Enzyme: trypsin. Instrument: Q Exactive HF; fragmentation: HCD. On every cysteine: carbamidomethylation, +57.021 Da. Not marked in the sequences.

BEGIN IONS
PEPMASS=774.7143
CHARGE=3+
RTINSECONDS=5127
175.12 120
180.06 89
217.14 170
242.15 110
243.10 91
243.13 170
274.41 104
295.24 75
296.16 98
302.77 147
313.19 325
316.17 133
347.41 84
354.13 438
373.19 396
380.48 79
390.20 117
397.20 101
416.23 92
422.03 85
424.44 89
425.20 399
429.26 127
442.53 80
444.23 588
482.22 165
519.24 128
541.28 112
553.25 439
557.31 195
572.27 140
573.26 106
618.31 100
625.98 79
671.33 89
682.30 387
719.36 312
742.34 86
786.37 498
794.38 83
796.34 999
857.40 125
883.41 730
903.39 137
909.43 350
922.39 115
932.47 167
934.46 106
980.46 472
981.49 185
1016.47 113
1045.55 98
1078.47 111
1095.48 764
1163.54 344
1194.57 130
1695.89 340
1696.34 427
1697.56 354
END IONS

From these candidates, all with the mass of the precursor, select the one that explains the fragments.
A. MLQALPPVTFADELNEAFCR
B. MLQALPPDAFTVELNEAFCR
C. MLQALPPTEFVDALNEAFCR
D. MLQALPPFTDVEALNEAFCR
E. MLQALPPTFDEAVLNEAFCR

Answer: C

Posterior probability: 99%
Ion assignments: 175.12 [y1], 217.14 [a2], 242.15 [internal LQ], 296.16 [internal PPT], 313.19 [internal LQA], 373.19 [b3], 416.23 [a4], 425.20 [internal PPTE], 444.23 [b4], 482.22 [y3], 553.25 [y4], 557.31 [b5], 572.27 [internal PPTEF], 671.33 [y11^2], 682.30 [y5], 786.37 [y13^2], 796.34 [y6], 883.41 [y15^2], 909.43 [y7], 980.46 [y8], 1078.47 [y9-17], 1095.48 [y9], 1194.57 [y10]